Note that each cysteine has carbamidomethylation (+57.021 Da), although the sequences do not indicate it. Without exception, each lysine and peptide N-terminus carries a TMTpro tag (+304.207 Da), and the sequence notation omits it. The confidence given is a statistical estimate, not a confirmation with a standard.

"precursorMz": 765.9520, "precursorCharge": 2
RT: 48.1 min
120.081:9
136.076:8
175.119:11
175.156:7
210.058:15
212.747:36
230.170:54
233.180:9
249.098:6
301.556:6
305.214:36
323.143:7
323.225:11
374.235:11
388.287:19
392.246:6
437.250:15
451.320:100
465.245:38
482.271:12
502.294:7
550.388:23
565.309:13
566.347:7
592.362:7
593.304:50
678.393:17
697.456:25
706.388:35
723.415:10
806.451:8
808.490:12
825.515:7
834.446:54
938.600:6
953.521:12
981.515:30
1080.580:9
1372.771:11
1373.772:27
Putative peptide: CQLQFVK [99%]
Chemical formula: C57[13C]14H117N13[15N]4O17S
Calculated monoisotopic mass: 1529.8885 Da
Mass error: +0.6 ppm
Explained intensity: 63%
Bond coverage: 6 of 6
Protein: MTCL family member 3 (Mtcl3, A0ABK0L8H3)
Organism: Rattus norvegicus
Order taken from the database: none
Explained peaks:
120.081:9 [imm F]
136.076:8 [n/a]
175.119:11 [n/a]
175.156:7 [n/a]
210.058:15 [n/a]
212.747:36 [n/a]
230.170:54 [n/a]
233.180:9 [n/a]
249.098:6 [n/a]
301.556:6 [n/a]
305.214:36 [cleaved tag]
323.143:7 [n/a]
323.225:11 [n/a]
374.235:11 [n/a]
388.287:19 [n/a]
392.246:6 [n/a]
437.250:15 [a1]
451.320:100 [y1]
465.245:38 [b1]
482.271:12 [n/a]
502.294:7 [n/a]
550.388:23 [y2]
565.309:13 [a2]
566.347:7 [n/a]
592.362:7 [n/a]
593.304:50 [b2]
678.393:17 [a3]
697.456:25 [y3]
706.388:35 [b3]
723.415:10 [n/a]
806.451:8 [a4]
808.490:12 [y4-NH3]
825.515:7 [y4]
834.446:54 [b4]
938.600:6 [y5]
953.521:12 [a5]
981.515:30 [b5]
1080.580:9 [b6]
1372.771:11 [n/a]
1373.772:27 [n/a]

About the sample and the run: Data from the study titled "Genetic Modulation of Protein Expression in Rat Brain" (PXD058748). Sample source (organism): Rattus norvegicus. Sample details: material: whole brain. Enzymatic digestion was performed using trypsin. The mass spectrometer used was Orbitrap Fusion, with HCD as the fragmentation method.